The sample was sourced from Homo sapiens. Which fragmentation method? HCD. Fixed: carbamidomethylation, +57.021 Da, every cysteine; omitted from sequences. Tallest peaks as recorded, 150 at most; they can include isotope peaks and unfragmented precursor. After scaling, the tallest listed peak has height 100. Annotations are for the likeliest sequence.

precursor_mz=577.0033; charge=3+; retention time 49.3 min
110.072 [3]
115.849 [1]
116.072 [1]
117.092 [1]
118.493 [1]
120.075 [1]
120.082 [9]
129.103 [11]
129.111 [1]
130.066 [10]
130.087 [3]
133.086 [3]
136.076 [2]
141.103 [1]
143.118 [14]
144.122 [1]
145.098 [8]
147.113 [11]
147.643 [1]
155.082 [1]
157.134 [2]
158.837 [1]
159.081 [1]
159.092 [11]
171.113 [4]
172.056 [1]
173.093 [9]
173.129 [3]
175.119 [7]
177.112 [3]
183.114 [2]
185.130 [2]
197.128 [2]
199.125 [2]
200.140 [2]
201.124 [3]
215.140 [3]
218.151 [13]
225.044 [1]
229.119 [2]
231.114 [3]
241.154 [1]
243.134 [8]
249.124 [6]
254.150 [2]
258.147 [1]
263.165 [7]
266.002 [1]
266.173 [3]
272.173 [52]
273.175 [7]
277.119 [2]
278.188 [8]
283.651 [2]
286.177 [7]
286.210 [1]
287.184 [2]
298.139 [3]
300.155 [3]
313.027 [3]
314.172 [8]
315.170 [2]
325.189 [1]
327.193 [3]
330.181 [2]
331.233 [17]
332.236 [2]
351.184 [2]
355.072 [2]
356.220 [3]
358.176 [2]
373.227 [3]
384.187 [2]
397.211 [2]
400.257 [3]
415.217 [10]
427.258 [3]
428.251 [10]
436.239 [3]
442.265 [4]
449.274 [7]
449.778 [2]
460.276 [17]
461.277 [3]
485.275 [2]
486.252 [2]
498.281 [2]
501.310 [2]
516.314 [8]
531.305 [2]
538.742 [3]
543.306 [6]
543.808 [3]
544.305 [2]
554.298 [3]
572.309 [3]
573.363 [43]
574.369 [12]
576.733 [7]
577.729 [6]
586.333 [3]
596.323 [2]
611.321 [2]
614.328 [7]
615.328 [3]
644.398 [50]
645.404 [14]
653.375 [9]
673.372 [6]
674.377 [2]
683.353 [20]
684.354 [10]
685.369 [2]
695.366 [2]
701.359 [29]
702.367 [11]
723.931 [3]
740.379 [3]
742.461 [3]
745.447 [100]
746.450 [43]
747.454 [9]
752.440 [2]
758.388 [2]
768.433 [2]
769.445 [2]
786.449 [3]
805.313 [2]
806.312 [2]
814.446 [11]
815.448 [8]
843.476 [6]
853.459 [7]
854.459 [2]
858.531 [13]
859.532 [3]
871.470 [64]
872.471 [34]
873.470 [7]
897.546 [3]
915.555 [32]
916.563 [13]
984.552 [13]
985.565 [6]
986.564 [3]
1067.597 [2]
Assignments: 129.103: y1-H2O | 130.087: y1-NH3 | 143.118: int(LG-CO) | 144.122: int(LG-CO) M+1 | 145.098: int(TA-CO) | 147.113: y1 | 155.082: int(TA-H2O) | 157.134: int(AI-CO) | 159.092: immonium W | 171.113: int(LG) | 173.093: int(TA) | 183.114: b2-NH3 | 185.130: int(AI) | 197.128: int(IT-H2O) | 200.140: b2 | 201.124: y2-NH3 | 215.140: int(IT) | 218.151: y2 | 229.119: int(DI) | 243.134: int(IE) | 258.147: int(SLG) | 286.177: int(ITA) | 287.184: y5++ | 298.139: b3-NH3 | 300.155: int(ADI) | 314.172: int(AIE) | 315.170: b3 | 331.233: y3 | 332.236: y3 M+1 | 351.184: b6++ | 356.220: int(IEL) | 373.227: y7++ | 400.257: a4 | 415.217: int(TAIE) | 427.258: int(AIEL) | 428.251: b4 | 436.239: b8++ | 442.265: y4-H2O | 449.274: y9-H2O++ | 449.778: y9-H2O++ M+1 | 460.276: y4 | 461.277: y4 M+1 | 543.306: b10++ | 543.808: b10++ M+1 | 544.305: b10++ M+2 | 573.363: y5 | 574.369: y5 M+1 | 586.333: a5 | 596.323: b5-H2O | 614.328: b5 | 615.328: b5 M+1 | 644.398: y6 | 645.404: y6 M+1 | 673.372: a6 | 674.377: a6 M+1 | 683.353: b6-H2O | 684.354: b6-H2O M+1 | 701.359: b6 | 702.367: b6 M+1 | 745.447: y7 | 746.450: y7 M+1 | 747.454: y7 M+2 | 786.449: a7 | 814.446: b7 | 815.448: b7 M+1 | 843.476: a8 | 853.459: b8-H2O | 854.459: b8-H2O M+1 | 858.531: y8 | 859.532: y8 M+1 | 871.470: b8 | 872.471: b8 M+1 | 873.470: b8 M+2 | 897.546: y9-H2O | 915.555: y9 | 916.563: y9 M+1 | 984.552: b9 | 1067.597: b10-H2O
Candidate: KADIWSLGITAIELAK
How sure: near certain
Mods: none
Calculated mass: 1727.9822 Da
Bond coverage: 14 of 15
Neutral mass: 1727.988 Da
Order not fixed by the main ion series: K1-A2